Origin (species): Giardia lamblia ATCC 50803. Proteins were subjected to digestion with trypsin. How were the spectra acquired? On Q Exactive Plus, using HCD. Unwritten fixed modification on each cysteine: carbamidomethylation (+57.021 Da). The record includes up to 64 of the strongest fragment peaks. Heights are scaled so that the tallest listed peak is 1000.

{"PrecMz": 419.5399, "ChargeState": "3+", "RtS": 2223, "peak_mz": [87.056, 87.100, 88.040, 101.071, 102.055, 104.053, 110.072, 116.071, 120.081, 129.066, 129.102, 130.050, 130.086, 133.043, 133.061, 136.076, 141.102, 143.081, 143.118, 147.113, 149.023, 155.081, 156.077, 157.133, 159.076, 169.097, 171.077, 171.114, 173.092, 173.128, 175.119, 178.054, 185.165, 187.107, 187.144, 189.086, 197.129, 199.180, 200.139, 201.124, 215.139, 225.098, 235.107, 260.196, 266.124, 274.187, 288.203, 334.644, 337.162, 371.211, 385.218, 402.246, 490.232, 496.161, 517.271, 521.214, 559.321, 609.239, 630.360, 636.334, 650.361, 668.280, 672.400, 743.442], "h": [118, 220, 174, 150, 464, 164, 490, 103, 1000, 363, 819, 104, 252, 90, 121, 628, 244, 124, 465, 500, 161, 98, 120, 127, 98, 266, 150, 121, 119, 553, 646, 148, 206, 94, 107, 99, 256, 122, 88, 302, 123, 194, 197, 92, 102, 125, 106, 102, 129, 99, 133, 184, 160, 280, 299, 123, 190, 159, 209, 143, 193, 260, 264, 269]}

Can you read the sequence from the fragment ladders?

A precursor at m/z 419.5399 with charge 3+ means a neutral mass of 1255.598 Da.

With water plus a proton (19.018) as the starting point, the y ladder from the C-terminus reads:
y1 175.119: +156.101 = R
y2 274.187: +99.068 = V
y3 402.246: +128.059 = Q
y4 517.271: +115.025 = D
y5 630.360: +113.089 = L/I
y6 743.442: +113.082 = L/I
From the final y ion to the whole peptide (MH+): 513.16 = a gap of unknown composition

Result: [gap 513.16]LLDQVR, incomplete where a mass is shown. I and L are not distinguished.

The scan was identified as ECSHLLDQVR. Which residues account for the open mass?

The gap of 513.16 is EC[Carbamidomethyl]SH, calculated 513.164.
Total: 1255.598 Da calculated, 1255.598 Da from the precursor.

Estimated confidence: 0.99
Peak annotations: 175.12 y1 | 274.19 y2 | 402.25 y3 | 517.27 y4 | 630.36 y5 | 743.44 y6 | 385.22 y3-NH3 | 496.16 b4-H2O | 609.24 b5-H2O | 102.06 a1 | 88.04 immonium D | 101.07 immonium Q | 110.07 immonium H | 133.04 immonium C(cam)